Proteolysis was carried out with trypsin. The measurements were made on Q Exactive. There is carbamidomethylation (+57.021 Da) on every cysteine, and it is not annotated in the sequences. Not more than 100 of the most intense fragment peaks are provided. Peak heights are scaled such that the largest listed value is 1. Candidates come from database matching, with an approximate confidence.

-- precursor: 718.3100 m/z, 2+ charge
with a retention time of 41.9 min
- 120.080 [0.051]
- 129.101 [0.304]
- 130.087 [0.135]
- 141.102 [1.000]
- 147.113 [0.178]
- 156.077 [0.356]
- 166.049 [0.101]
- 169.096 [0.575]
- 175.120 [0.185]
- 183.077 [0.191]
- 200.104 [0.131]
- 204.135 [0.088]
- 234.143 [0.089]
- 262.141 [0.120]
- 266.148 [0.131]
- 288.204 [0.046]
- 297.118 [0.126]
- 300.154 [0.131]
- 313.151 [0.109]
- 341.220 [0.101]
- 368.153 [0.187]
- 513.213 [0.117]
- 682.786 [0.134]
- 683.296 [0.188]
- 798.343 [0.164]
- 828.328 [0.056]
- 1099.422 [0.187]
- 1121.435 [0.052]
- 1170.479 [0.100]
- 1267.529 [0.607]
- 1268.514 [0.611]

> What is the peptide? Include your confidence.
APPAGEDTCQFDK [0.99]

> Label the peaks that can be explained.
  120.080 imm F
  129.101 y1-H2O
  130.087 y1-NH3
  141.102 a2
  147.113 y1
  169.096 b2
  262.141 y2
  266.148 b3
  682.786 y12 2+
  798.343 y6
  1099.422 y9
  1170.479 y10
  1267.529 y11

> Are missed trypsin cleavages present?
Missed sites: 0.

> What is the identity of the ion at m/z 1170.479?
Peak at m/z 1170.479, assigned y10: the last 10 residues (AGEDTCQFDK), charge 1+.

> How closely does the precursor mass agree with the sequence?
Taking 718.3115 as the calculated m/z, the error equals -2.2 ppm.

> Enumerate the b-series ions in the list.
b2 and b3.